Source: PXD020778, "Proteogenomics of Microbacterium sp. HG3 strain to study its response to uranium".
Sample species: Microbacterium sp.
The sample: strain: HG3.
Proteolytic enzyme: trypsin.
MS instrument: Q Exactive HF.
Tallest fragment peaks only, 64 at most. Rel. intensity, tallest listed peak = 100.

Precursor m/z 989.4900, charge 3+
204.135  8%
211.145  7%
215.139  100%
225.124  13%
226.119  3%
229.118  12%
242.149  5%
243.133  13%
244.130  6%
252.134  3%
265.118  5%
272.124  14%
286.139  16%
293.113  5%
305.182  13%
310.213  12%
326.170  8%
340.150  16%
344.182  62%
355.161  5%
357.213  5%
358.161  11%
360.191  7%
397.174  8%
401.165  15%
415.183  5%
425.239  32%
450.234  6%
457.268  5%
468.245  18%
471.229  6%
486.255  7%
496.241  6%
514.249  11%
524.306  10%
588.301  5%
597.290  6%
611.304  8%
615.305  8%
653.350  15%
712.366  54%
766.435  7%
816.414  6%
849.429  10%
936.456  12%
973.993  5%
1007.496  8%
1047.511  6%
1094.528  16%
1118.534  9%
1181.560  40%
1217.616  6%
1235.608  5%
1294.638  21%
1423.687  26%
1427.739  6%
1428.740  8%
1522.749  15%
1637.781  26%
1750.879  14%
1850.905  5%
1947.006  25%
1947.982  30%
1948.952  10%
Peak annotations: 215.139 is b2; 344.182 is b3; 712.366 is y6; 1181.560 is y11; 425.239 is int. PVID; 1637.781 is y15; 1423.687 is y13; 1947.006 is y18; 1294.638 is y12; 468.245 is y4; 286.139 is int. LDG; 340.150 is int. ELD-H2O; 1094.528 is y10; 1522.749 is y14; 401.165 is int. DGVE; 653.350 is int. PVIDVE; 272.124 is int. DGV; 1750.879 is y16; 305.182 is y3; 243.133 is int. IE; 225.124 is int. IE-H2O; 936.456 is y8; 310.213 is int. PVI; 229.118 is int. LD; 358.161 is int. ELD; 524.306 is int. PVIDV; 849.429 is y7; 326.170 is b3-H2O; 1007.496 is y9; 611.304 is b6-H2O; 204.135 is y2; 360.191 is int. YPV; 450.234 is y4-H2O; 265.118 is int. YT; 973.993 is y18^2; 457.268 is b4; 293.113 is int. EY; 415.183 is int. ELDG
Candidate peptides:
- TIELDGVEYPVIDVEISSASHPFYTGK (prob. 99%)
Mods: none | Formula: C135H204N30O45 | Monoisotopic mass: 2965.4597 Da | Intensity explained: 79% | Bond coverage: 18 of 26 | Measured neutral mass: 2965.448 Da